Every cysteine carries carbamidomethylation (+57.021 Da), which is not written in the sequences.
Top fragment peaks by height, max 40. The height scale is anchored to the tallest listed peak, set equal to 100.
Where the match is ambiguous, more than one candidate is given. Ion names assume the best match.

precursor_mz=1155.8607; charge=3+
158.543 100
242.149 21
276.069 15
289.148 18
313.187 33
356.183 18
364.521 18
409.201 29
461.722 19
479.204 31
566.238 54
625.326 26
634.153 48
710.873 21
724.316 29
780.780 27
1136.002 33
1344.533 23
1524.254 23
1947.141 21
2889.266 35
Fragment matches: 479.204 -> y5 | 566.238 -> y6 +S | 724.316 -> y8 +SA | 242.149 -> b2 +IQ | 313.187 -> b3 +A | 625.326 -> b7-H2O
Top hit: IQAAASTPTNATAASDANTGDRGQTNNAASASASNST (prob. 60%)

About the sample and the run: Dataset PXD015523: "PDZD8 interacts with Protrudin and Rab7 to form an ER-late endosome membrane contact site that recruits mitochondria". The sample was obtained from Homo sapiens. Digestion of the proteins employed trypsin. Acquisition instrument: Q Exactive Plus. The peak lists were processed by MaxQuant, which moves fragments of known charge to their 1+ m/z.